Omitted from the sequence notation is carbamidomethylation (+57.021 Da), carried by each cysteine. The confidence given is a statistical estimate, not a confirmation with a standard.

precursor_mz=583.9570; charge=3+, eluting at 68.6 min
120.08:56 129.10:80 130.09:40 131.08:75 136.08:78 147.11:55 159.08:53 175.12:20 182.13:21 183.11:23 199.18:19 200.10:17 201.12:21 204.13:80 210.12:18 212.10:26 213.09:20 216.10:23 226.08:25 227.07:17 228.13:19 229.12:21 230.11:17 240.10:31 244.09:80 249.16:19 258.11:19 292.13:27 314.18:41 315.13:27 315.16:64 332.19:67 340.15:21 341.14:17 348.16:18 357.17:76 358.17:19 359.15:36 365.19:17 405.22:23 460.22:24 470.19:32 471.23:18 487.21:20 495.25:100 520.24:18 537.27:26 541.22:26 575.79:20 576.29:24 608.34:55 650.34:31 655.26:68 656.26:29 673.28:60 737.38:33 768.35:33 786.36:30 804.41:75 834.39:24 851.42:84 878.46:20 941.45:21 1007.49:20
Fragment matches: y1 +K = 147.11; y2 +G = 204.13; y3 +Q = 332.19; y4 +Y = 495.25; y5 +L = 608.34; y6 +E = 737.38; y7 +N = 851.42; b2 +QT = 230.11; b3 +E = 359.15; b4 +Q = 487.21; b6 +AD = 673.28; b7 +L = 786.36; y1-H2O = 129.10; y1-NH3 = 130.09; y3-H2O = 314.18; y3-NH3 = 315.16; y7-NH3 = 834.39; b2-H2O = 212.10; b2-NH3 = 213.09; b3-H2O = 341.14; b4-NH3 = 470.19; b5-NH3 = 541.22; b6-H2O = 655.26; b7-H2O = 768.35; int. QA = 200.10; int. DL-CO = 201.12; int. NE-CO = 216.10; int. NE-H2O = 226.08; int. IN = 228.13; int. DL = 229.12; int. EQ-H2O = 240.10; int. NE = 244.09; int. EQ = 258.11; int. YQ = 292.13; int. QAD = 315.13; int. INE = 357.17; int. NELY = 520.24; Imm-Y = 136.08
Proposed peptide: QTEQADLINELYQGK, 99%
PTMs: none
Formula: C75H120N20O28
Mass error: -5.1 ppm
Bonds covered: 12 of 14
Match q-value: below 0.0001
Taxon: Mus musculus
Precursor neutral mass: 1748.849 Da
Residues whose order the peaks leave open: Q1-T2, A5-D6
Another precursor seems to contribute: SAEDLLDQFK, charge 2, m/z 583.29; its peaks: b2 = 159.08; y4 = 537.27; y5 = 650.34; y7 = 878.46; y8 = 1007.49

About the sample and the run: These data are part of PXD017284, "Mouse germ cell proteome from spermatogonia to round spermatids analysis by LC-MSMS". This sample is of Mus musculus origin. Conditions of this sample: material: male germ cells; fraction: fraction 1. Digested with trypsin. Fragmentation was carried out by HCD, with Q Exactive HF as the instrument.